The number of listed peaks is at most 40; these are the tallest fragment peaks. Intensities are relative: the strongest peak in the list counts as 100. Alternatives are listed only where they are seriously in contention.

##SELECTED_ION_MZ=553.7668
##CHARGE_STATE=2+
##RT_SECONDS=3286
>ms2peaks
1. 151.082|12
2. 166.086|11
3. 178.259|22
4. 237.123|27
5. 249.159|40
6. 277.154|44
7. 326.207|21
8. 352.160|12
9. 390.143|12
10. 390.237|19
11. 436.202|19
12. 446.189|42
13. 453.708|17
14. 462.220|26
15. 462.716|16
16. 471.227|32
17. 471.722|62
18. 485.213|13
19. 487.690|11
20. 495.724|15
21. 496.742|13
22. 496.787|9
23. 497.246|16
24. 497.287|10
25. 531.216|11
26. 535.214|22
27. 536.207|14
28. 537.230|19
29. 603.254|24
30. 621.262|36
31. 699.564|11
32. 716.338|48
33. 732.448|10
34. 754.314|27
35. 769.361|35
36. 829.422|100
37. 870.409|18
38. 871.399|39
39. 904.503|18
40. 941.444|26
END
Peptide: NPSHYGITAF
Certainty: 99%
Modifications: none; Elemental formula: C51H71N13O15; Explained intensity: 24%; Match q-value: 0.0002; Species: Homo sapiens; Measured neutral mass: 1105.519 Da; Order not shown by the fragments: P2-I7
Interpreted peaks:
* 166.086 = y1+
* 237.123 = y2+
* 496.742 = y9++
* 769.361 = b7+
* 870.409 = b8+
* 941.444 = b9+
* 471.227 = b9++
* 462.220 = b9-H2O++
* 462.716 = b9-NH3++
* 485.213 = int. PSHY
* 497.246 = y9++ isotope
Probably co-isolated: IYIINVHSM[+15.9949], 2+, precursor 553.29. Ions: b2+ 277.154, y3+ 390.143, b3+ 390.237, y5+ 603.254, y6+ 716.338, y7+ 829.422

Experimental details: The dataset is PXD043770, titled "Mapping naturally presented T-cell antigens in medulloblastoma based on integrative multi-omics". Sample: Homo sapiens. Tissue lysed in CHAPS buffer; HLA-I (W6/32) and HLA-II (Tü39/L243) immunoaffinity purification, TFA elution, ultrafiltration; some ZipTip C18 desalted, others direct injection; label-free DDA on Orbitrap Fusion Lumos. Recorded for this sample: material: brain tumor tissue; clinical group: medulloblastoma; extract: HLA class I immunoprecipitation (W6/32). No digest: the peptides were measured without adding a protease. Note that the data were acquired on Orbitrap Fusion Lumos with CID fragmentation.